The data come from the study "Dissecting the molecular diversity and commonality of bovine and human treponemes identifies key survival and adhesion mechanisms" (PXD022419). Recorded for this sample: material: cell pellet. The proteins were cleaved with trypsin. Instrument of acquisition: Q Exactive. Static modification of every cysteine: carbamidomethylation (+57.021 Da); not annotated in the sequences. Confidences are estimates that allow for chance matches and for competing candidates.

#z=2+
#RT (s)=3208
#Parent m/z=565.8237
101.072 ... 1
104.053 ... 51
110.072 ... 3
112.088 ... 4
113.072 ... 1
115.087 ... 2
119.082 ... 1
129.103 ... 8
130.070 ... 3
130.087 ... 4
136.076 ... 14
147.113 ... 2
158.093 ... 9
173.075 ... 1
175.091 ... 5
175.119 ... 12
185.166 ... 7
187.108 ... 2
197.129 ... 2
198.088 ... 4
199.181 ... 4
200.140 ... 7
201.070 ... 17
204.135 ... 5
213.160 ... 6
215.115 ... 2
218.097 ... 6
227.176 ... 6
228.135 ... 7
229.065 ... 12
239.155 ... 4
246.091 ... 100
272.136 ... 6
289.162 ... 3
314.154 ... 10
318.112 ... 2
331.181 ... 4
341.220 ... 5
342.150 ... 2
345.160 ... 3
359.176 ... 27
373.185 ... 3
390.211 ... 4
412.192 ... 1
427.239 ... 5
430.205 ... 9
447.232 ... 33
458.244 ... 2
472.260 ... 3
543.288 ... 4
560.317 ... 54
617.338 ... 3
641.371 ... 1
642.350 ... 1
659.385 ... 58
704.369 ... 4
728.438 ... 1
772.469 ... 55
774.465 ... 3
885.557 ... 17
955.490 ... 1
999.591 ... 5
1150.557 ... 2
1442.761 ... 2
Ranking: {"MNILVIGTGGR": 0.99}
Modified residues: none; Share of listed intensity explained: 82%; Precursor neutral mass: 1129.633 Da; Order not fixed by the main ion series: none
Marked peaks: {"104.053": "imm. M", "112.088": "imm. R-NH3", "158.093": "y1-NH3", "175.119": "y1", "185.166": "int LV-CO", "199.181": "int IL-CO", "200.140": "int NI-CO", "213.160": "int LV", "215.115": "y2-NH3", "218.097": "a2", "227.176": "int IL", "228.135": "int NI", "229.065": "b2-NH3", "246.091": "b2", "272.136": "y3-NH3", "289.162": "y3", "331.181": "a3", "341.220": "int NIL", "342.150": "b3-NH3", "359.176": "b3", "373.185": "y4-NH3", "390.211": "y4", "430.205": "y5-NH3", "447.232": "y5", "472.260": "b4", "543.288": "y6-NH3", "560.317": "y6", "641.371": "y7-H2O", "659.385": "y7", "772.469": "y8", "885.557": "y9", "999.591": "y10"}